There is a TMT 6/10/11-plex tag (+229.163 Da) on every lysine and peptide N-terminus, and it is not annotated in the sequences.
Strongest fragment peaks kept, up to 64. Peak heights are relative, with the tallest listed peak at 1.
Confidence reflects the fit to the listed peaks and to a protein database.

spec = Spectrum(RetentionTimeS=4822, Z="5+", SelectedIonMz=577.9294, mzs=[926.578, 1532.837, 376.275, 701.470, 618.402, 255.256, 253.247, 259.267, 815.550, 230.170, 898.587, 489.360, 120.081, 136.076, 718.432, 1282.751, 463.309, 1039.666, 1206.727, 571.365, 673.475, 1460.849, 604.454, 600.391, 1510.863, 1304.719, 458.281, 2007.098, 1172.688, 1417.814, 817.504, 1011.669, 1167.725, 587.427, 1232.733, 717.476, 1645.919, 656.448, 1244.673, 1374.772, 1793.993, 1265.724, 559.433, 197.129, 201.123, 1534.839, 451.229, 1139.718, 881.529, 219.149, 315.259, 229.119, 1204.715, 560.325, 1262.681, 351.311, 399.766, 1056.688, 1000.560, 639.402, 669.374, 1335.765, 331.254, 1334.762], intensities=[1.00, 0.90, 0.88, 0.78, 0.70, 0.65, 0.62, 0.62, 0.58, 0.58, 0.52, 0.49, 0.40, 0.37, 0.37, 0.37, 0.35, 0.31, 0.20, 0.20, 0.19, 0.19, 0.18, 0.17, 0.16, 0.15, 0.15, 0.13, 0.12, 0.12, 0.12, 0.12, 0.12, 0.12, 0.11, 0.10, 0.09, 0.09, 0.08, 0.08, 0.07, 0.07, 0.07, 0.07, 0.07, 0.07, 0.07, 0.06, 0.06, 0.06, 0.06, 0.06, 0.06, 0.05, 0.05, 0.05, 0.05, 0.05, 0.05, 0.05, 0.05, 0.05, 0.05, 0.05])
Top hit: KNPQLQDLDIFVNYVEIK with a sodium ion in place of a proton (+21.982 Da) (unlocalised) [90%]
Measured neutral mass: 2884.611 Da
Annotation:
mz,ion
376.275,y1 +K
489.360,y2 +I
618.402,y3 +E
717.476,y4 +V
587.427,b1 +K
701.470,b2 +N
399.766,b3²⁺ +P
926.578,b4 +Q
1039.666,b5 +L
1167.725,b6 +Q
1417.814,b8 +D(+21.98)L
1532.837,b9 +D
1645.919,b10 +I
600.391,y3-H2O
559.433,a1
673.475,a2
898.587,a4
1011.669,a5
201.123,int LD-CO
229.119,int LD
120.081,imm. F
136.076,imm. Y
230.170,tag ion

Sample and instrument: The sample originates from Lathyrus oleraceus subsp. oleraceus. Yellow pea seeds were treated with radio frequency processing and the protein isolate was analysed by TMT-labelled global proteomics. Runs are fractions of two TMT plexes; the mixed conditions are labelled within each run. Conditions of this sample: material: seed protein isolate. Protein cleavage by trypsin. For these measurements the instrument was Q Exactive.